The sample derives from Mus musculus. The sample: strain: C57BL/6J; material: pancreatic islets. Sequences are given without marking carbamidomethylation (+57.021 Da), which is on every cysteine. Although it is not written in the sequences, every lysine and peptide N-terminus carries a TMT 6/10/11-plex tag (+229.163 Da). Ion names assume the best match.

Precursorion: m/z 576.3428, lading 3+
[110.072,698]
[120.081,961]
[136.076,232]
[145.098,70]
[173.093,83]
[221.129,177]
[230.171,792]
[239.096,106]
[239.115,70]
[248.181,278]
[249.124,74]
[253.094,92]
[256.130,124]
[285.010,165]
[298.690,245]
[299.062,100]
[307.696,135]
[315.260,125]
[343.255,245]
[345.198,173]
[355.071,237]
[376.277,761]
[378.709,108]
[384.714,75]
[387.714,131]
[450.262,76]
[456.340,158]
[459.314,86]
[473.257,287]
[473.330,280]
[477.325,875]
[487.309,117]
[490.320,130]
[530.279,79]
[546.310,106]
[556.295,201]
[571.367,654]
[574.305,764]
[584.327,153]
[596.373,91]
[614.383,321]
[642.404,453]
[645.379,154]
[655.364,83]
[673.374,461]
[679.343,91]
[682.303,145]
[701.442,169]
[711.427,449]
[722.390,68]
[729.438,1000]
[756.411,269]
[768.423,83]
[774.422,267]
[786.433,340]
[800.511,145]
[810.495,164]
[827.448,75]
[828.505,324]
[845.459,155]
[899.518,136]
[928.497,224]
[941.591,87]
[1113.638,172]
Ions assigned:
| m/z | ion |
|---|---|
| 110.072 | H immonium |
| 230.171 | intact tag |
| 239.115 | internal HT |
| 253.094 | internal DH |
| 298.690 | y3-18(2+) |
| 307.696 | y3(2+) |
| 315.260 | a1 |
| 343.255 | b1 |
| 376.277 | y1 |
| 384.714 | y5-18(2+) |
| 450.262 | y6(2+) |
| 456.340 | b2 |
| 459.314 | y2-18 |
| 477.325 | y2 |
| 571.367 | b3 |
| 596.373 | y3-18 |
| 614.383 | y3 |
| 642.404 | b4 |
| 701.442 | a5 |
| 711.427 | b5-18 |
| 729.438 | b5 |
| 768.423 | y5-18 |
| 786.433 | y5 |
| 800.511 | a6 |
| 810.495 | b6-18 |
| 828.505 | b6 |
| 899.518 | y6 |
| 941.591 | b7 |
| 1113.638 | b9 |
Interpretation: LLN[Deamidated]ASVLGDHTK [confident, 98%]
Formula: C71[13C]8H133N17[15N]2O23 | Error: +2.0 ppm | Protein match: Sodium-dependent noradrenaline transporter (Slc6a2, O55192) | Location: 190-201 | Order not shown by the fragments: G8-D9